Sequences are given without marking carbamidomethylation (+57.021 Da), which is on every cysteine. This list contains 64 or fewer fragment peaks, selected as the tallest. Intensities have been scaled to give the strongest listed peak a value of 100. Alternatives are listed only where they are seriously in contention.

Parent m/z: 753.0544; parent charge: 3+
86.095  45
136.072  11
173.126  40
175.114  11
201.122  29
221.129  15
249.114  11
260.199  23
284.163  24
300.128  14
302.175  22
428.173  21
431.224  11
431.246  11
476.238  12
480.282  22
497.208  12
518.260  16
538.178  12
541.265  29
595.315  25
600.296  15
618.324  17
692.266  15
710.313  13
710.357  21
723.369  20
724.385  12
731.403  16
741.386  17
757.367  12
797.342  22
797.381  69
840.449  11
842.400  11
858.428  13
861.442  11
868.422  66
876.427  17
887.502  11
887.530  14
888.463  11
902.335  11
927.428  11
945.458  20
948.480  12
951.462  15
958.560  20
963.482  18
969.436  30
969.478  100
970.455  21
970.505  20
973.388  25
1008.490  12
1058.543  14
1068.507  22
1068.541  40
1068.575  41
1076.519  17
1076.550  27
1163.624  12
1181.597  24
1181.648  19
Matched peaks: imm L/I 86.095, a2 173.126, b2 201.122, y2 260.199, b3-H2O 284.163, b3 302.175, b4-H2O 431.224, y4 480.282, b5-H2O 518.260, internal PDSQL 541.265, y5 595.315, y7 797.381, y16^2 861.442, y9 969.436, y18-H2O^2 969.478, y10 1068.507, b10 1076.519, y20-H2O^2 1076.550, y11 1181.597
Sequence: SLTFSPDSQLLVTASDDGYIK
Probability correct: 0.99
Other candidates: none
Monoisotopic mass: 2256.1162 Da

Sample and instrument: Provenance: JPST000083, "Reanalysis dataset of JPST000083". This sample is of Homo sapiens origin. The peptides result from digestion with trypsin. MS used: TripleTOF 5600.